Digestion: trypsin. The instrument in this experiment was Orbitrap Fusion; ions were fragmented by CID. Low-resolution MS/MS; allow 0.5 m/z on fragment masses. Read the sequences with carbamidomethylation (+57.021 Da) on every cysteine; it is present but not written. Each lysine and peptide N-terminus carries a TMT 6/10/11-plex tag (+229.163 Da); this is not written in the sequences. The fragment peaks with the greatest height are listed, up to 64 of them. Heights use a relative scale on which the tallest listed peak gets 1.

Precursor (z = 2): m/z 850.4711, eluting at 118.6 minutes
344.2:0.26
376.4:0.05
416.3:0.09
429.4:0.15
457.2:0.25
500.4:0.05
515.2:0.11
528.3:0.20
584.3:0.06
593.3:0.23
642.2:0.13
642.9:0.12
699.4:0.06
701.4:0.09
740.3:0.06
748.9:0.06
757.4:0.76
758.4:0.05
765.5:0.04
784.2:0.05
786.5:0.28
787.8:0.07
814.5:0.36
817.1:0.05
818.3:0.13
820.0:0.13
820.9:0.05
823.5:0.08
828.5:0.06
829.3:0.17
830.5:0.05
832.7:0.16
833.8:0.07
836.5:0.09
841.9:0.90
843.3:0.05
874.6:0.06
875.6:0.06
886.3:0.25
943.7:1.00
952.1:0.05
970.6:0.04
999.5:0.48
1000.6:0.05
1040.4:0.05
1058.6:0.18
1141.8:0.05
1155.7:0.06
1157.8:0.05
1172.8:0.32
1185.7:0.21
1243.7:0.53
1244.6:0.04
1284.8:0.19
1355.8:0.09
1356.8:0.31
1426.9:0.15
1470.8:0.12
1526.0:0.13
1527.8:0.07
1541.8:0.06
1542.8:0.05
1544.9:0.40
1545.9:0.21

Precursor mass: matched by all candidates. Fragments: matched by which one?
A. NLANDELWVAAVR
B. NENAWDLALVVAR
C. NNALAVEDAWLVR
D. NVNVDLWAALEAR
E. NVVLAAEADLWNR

Chosen: A (NLANDELWVAAVR).

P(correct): 99%
Peak identities: 344.2: b1, 416.3: y4, 429.4: a2, 457.2: b2, 500.4: a3, 515.2: y5, 528.3: b3, 642.2: b4, 701.4: y6, 740.3: b5-NH3, 757.4: b5, 758.4: b5 iso1, 814.5: y7, 841.9: precursor-H2O^2, 886.3: b6, 943.7: y8, 999.5: b7, 1000.6: b7 iso1, 1058.6: y9, 1155.7: y10-NH3, 1172.8: y10, 1185.7: b8, 1243.7: y11, 1244.6: y11 iso1, 1284.8: b9, 1355.8: b10, 1356.8: y12, 1426.9: b11, 1526.0: b12